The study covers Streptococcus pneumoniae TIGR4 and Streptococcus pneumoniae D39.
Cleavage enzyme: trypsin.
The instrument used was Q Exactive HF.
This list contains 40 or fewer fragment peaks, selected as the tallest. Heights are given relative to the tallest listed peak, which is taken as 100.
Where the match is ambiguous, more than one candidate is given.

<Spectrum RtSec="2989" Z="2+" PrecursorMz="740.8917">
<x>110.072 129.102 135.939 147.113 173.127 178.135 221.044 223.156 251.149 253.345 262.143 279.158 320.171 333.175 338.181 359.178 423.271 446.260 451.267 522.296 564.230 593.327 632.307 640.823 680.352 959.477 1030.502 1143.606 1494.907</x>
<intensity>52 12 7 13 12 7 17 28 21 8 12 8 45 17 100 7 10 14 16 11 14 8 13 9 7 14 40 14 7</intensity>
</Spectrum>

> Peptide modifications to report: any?
No, none to report.

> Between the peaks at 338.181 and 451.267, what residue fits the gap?
The difference is 113.086, which corresponds to leucine or isoleucine (L/I), residue mass 113.084.

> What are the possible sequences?
SIHIAAQQGEIADK (confidence 99%)

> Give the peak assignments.
H immonium at 110.07 | y1-H2O at 129.10 | y1 at 147.11 | a2 at 173.13 | int(IH-CO) at 223.16 | int(IH) at 251.15 | y2 at 262.14 | b3-H2O at 320.17 | y3 at 333.18 | b3 at 338.18 | a4 at 423.27 | y4 at 446.26 | b4 at 451.27 | b5 at 522.30 | y12^2 at 640.82 | y9 at 959.48 | y10 at 1030.50 | y11 at 1143.61

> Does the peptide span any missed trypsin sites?
There are none.